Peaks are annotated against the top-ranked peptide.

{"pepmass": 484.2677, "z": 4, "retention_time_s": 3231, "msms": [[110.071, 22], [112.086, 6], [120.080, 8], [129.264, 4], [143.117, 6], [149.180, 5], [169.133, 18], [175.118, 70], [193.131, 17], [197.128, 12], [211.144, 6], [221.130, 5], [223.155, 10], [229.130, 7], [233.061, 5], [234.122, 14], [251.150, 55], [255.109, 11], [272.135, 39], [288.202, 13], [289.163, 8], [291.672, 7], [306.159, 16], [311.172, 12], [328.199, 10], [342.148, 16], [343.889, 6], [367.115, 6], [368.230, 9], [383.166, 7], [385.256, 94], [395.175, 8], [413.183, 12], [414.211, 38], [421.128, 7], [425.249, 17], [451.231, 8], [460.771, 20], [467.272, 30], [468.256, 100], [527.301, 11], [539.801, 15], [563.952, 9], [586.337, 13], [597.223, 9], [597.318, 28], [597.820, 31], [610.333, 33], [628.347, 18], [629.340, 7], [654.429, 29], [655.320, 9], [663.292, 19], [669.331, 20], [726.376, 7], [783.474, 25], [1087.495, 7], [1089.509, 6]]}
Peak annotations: 175.12 is y1 +R | 288.20 is y2 +L | 385.26 is y3 +P | 193.13 is y3++ | 654.43 is y6 +GLV | 783.47 is y7 +E | 460.77 is y8++ +H | 539.80 is y10++ +GT | 597.32 is y11++ +D | 251.15 is b2 +LH | 414.21 is b3 +Y | 527.30 is b4 +L | 628.35 is b5 +T | 669.33 is b12++ | 368.23 is y3-NH3 | 610.33 is b5-H2O | 223.16 is a2 | 169.13 is VP-CO internal | 197.13 is VP internal | 211.14 is PL internal | 110.07 is immonium H | 112.09 is immonium R-NH3 | 597.82 is y11++ iso1
Putative peptide: LHYLTIDGTHEGLVPLR - 99%
Modified residues: none; Theoretical neutral mass: 1933.0421 Da; Share of listed intensity explained: 57%; Bond coverage: 13 of 16; Stretches of unproven order: L1-H2, G8-T9, L13-V14

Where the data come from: Organism(s): Arabidopsis thaliana. Recorded for this sample: material: seedlings; time: 1 week old; genotype: wild type; treatment: GFP-Trap pull-down; extract: GFP-Trap immunoprecipitate, on-bead digest. The proteins were cleaved with trypsin. Which instrument and fragmentation? Orbitrap Eclipse and HCD.